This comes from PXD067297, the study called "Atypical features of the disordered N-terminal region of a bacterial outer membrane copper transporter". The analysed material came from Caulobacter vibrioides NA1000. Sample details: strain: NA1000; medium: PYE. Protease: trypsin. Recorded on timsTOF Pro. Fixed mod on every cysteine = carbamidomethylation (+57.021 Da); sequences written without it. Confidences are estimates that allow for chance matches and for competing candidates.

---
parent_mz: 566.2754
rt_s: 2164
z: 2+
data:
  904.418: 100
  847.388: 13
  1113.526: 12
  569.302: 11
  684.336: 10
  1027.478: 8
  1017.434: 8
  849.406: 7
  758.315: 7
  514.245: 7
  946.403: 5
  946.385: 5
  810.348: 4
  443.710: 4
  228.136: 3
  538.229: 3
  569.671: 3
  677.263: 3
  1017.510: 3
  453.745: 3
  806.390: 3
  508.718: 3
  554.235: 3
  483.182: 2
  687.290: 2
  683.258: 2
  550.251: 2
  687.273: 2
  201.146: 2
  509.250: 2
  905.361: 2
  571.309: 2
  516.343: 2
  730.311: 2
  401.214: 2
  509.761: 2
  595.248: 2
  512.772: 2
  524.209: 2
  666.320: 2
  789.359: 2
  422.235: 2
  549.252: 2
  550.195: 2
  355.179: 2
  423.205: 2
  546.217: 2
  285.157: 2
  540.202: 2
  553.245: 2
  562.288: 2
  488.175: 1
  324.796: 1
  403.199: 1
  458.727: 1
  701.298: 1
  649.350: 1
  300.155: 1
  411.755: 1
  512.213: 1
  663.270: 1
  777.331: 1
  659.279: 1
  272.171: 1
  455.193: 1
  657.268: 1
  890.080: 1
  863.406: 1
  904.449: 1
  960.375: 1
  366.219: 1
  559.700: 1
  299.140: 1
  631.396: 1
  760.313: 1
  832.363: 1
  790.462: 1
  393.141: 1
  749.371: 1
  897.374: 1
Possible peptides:
1. NIGYDFGFAK | 0.99
PTMs: none; Theoretical neutral mass: 1130.5397 Da; Precursor error: -3.0 ppm; Bond coverage: 6 of 9; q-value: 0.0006; Protein: TonB-dependent receptor (CCNA_02048, A0A0H3C9P0); Protein positions: 308-317; Taxon: Caulobacter vibrioides; Termini: one end was not made by the enzyme; Residues the ladder does not order: G7-K10
Fragment ions: {"y4": 422.235, "y5": 569.302, "y6": 684.336, "y7": 847.388, "y8": 904.418, "y9": 1017.510, "y9(2+)": 509.250, "b2": 228.136, "b3": 285.157, "y6-H2O": 666.320, "y8-H2O(2+)": 443.710, "b5-NH3": 546.217, "b8-NH3": 897.374, "FGFA internal": 423.205}